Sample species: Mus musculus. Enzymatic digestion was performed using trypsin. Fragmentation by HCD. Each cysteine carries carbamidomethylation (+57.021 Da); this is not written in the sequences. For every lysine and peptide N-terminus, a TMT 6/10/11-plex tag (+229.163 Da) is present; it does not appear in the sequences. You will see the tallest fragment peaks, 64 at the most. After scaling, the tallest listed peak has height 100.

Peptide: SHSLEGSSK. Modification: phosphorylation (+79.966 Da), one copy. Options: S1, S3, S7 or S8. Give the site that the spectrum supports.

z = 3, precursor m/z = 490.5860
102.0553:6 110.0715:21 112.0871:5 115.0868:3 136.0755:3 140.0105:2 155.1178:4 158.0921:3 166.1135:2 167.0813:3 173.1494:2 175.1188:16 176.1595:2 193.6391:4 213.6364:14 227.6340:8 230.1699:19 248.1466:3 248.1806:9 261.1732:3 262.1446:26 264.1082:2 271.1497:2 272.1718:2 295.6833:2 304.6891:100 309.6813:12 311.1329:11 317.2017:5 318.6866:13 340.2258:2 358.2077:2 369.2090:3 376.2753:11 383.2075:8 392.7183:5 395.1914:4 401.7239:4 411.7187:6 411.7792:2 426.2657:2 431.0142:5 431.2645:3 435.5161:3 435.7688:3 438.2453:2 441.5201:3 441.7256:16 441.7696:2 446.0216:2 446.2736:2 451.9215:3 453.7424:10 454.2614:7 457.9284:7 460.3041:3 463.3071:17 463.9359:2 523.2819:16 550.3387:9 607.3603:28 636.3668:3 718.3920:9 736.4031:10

The modification is assigned to S3: SHS(ph)LEGSSK. Looking at b2^2+ at 227.6340, b1 at 317.2017 and b2 at 454.2614, the match is with S3, not with S1. It is S3, and not S7, that fits b3^2+ at 311.1329, y4 at 607.3603 and y5 at 736.4031. The site that agrees with b3^2+ at 311.1329, y2 at 463.3071 and y4 at 607.3603 is S3 and not S8.

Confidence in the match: confident
What each peak is: 102.0553: immonium E; 110.0715: immonium H; 227.6340: b2^2+; 230.1699: whole tag; 262.1446: b3-98^2+; 311.1329: b3^2+; 317.2017: b1; 318.6866: b4-98^2+; 376.2753: y1; 383.2075: b5-98^2+; 411.7187: b6-98^2+; 426.2657: a2; 454.2614: b2; 457.9284: parent-98^3+; 463.3071: y2; 523.2819: b3-98; 550.3387: y3; 607.3603: y4; 636.3668: b4-98; 718.3920: y5-18; 736.4031: y5